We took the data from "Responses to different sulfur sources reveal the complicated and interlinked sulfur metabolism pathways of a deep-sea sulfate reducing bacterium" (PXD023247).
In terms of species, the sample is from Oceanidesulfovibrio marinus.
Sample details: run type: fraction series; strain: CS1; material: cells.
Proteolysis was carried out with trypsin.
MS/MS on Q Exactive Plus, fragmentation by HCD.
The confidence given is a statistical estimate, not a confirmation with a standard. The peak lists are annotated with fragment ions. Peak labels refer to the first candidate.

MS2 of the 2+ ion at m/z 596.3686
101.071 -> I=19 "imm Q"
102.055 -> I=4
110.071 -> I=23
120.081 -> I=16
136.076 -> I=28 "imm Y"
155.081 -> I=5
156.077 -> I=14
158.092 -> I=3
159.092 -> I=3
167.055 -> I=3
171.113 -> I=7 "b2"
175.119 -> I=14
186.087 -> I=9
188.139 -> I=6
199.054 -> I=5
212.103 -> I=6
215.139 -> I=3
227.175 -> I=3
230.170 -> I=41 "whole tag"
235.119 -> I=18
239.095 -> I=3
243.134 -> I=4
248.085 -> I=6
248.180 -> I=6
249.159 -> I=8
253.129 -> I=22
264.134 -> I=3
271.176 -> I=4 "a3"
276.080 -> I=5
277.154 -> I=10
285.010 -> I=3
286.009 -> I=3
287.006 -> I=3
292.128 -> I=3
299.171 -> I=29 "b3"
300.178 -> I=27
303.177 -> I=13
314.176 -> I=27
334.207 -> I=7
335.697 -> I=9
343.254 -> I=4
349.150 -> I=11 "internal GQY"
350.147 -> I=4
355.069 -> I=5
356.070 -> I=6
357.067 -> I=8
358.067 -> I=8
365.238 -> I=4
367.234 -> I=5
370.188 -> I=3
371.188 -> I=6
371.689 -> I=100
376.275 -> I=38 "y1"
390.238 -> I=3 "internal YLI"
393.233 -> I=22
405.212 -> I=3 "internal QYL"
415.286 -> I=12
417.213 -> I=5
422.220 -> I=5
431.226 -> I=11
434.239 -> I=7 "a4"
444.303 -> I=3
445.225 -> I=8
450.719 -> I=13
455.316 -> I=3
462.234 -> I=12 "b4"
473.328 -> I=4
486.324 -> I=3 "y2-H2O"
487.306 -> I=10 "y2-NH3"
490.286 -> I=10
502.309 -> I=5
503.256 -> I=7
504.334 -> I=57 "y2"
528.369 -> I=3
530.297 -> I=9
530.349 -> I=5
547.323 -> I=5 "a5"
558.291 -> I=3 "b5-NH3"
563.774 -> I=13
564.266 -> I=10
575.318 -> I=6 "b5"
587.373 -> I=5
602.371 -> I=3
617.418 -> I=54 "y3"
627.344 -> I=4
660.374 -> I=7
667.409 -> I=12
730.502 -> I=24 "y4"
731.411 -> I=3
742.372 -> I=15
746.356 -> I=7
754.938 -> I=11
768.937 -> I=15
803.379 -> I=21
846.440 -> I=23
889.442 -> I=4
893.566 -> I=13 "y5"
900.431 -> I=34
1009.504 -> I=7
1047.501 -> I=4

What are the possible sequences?
- LGQYLIQK[TMT6plex], very strong

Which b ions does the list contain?
b2, b3, b4 and b5.

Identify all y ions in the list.
y1, y2, y3, y4 and y5.